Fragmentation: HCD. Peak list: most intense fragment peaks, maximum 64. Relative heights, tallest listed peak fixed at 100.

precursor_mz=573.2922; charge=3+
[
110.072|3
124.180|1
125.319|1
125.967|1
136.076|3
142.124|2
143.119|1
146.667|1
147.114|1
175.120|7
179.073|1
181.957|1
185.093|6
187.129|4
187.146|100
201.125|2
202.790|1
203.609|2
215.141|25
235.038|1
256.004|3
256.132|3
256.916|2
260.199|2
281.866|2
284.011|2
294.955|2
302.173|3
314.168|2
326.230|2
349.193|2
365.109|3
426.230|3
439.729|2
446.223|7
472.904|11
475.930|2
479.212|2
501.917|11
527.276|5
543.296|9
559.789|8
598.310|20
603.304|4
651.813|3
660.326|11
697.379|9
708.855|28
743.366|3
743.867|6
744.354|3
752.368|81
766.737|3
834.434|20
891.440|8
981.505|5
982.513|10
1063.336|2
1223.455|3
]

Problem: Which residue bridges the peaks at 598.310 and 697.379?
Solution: The gap amounts to 99.069; the matching residue is valine (V) at residue mass 99.068.

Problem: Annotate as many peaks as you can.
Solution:
y1 +R 175.120
y4 +THN 527.276
y5 +A 598.310
y6 +V 697.379
y6(2+) 349.193
y7 +H 834.434
y8 +F 981.505
y9(2+) +H 559.789
y10(2+) +S 603.304
y11(2+) +N 660.326
y12(2+) +P 708.855
y12(3+) 472.904
y13(2+) +S 752.368
y13(3+) 501.917
b2 +TI 215.141
b3 +S 302.173
y11-NH3(2+) 651.813
y13-H2O(2+) 743.366
a2 187.146
internal SP 185.093
internal IS 201.125
immonium H 110.072

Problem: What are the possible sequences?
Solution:
  TISPNSHFHVATHNR (0.99)